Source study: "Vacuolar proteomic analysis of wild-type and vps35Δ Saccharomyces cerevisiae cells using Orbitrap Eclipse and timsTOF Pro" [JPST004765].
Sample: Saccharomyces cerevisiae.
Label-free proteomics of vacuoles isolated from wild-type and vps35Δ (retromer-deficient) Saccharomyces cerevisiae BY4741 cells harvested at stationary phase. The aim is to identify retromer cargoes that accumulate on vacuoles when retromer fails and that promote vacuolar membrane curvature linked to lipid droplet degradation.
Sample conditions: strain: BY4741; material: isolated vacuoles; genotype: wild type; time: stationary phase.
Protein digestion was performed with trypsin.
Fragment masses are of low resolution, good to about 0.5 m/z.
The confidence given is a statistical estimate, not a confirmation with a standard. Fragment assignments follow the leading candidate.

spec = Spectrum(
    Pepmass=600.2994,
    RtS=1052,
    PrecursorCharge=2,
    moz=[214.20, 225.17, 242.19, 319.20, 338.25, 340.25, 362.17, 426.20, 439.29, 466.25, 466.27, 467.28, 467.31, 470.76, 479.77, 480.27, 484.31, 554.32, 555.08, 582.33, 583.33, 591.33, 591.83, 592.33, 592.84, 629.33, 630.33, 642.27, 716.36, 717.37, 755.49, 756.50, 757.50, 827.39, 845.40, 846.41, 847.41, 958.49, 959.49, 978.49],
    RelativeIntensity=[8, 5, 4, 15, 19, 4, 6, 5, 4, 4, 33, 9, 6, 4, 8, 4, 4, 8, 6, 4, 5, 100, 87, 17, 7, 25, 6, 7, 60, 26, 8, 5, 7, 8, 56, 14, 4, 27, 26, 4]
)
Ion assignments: {"a2": 214.20, "b2-NH3": 225.17, "b2": 242.19, "y3": 319.20, "b3-NH3": 338.25, "y4": 466.27, "y8-H2O^2": 470.76, "y8^2": 479.77, "b4": 484.31, "b5-NH3": 554.32, "prec-H2O^2": 591.33, "y5": 629.33, "y5 M+1": 630.33, "y6": 716.36, "y7-H2O": 827.39, "y7": 845.40, "y7 M+1": 846.41, "y8": 958.49, "b8-H2O": 978.49}
Proposed peptide: QLLESYFDGK, 99%
Modified residues: none
Calculated mass: 1198.5870 Da
Error: -2.3 ppm
Precursor neutral mass: 1198.584 Da
Specificity: one end was not made by the enzyme
Residues the ladder does not order: Q1-L2, D8-K10